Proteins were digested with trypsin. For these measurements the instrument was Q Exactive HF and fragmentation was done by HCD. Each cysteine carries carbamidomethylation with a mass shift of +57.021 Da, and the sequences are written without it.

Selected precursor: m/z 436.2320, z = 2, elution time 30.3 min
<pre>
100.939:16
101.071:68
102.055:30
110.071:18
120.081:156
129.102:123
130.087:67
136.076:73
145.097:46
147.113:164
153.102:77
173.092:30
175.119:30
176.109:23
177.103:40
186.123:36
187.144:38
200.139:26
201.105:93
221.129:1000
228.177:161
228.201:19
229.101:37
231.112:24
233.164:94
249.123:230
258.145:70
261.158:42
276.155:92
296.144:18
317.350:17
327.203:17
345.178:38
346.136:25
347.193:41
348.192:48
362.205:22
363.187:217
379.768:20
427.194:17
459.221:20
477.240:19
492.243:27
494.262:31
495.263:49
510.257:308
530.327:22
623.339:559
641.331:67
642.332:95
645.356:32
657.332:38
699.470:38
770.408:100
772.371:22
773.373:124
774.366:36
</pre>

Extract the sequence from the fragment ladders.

For precursor m/z 436.2320 and charge 2+: neutral mass 870.449 Da.

In the y series, reading runs from the C-terminus and begins at water plus a proton (19.018):
y1 147.113: +128.095 = K
y2 276.155: +129.042 = E
y3 363.187: +87.032 = S
y4 510.257: +147.070 = F
y5 623.339: +113.082 = L/I
y6 770.408: +147.069 = F
Step from the last y ion to MH+: 101.05 = T

b ions read from the N-terminal end; the starting point is a proton (1.007):
b2 249.123: +248.116 = a gap that may be F + T (this step gives no order)
b3 362.205: +113.082 = L/I

The matched peptide is TFIFSEK, calculated mass 870.449 Da. These steps cannot tell L from I.

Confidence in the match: confident, 99%
Fragment matches: [(102.055, "E immonium"), (120.081, "F immonium"), (129.102, "y1-H2O"), (130.087, "y1-NH3"), (147.113, "y1"), (221.129, "a2"), (231.112, "b2-H2O"), (233.164, "int(FI-CO)"), (249.123, "b2"), (258.145, "y2-H2O"), (261.158, "int(FI)"), (276.155, "y2"), (345.178, "y3-H2O"), (348.192, "int(IFS)"), (362.205, "b3"), (363.187, "y3"), (492.243, "y4-H2O"), (495.263, "int(FIFS)"), (510.257, "y4"), (623.339, "y5"), (770.408, "y6")]